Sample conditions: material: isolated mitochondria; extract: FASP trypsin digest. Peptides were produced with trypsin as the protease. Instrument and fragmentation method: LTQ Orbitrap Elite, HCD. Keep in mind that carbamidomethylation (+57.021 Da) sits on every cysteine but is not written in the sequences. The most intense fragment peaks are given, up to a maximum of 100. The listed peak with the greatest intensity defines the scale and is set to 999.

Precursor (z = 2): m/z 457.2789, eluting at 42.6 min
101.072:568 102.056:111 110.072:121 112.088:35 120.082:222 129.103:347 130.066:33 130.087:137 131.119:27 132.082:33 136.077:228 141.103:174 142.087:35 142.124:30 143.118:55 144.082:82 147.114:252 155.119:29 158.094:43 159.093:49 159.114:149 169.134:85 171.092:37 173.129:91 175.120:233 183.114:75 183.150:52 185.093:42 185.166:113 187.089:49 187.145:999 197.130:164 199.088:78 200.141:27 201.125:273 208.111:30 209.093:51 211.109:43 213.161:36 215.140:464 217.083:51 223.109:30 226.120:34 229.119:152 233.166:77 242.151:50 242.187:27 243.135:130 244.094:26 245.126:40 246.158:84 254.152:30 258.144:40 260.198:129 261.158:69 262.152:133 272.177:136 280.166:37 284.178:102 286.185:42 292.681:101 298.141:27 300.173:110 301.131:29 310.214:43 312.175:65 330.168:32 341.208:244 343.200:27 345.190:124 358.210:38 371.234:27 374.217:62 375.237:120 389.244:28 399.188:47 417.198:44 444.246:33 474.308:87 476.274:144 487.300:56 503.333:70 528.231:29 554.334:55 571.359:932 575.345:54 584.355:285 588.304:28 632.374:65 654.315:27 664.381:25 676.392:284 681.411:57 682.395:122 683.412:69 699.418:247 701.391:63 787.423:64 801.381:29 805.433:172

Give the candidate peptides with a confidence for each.
TLQPVISR [0.99]

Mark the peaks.
101.072: imm(Q), 112.088: imm(R-NH3), 158.094: y1-NH3, 175.120: y1, 187.145: a2, 197.130: b2-H2O, 215.140: b2, 245.126: y2-NH3, 262.152: y2, 286.185: y5(2+), 310.214: PVI internal, 341.208: y6-H2O(2+), 343.200: b3, 358.210: y3-NH3, 375.237: y3, 474.308: y4, 554.334: y5-NH3, 571.359: y5, 681.411: y6-H2O, 682.395: y6-NH3, 699.418: y6

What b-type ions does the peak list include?
b2 and b3.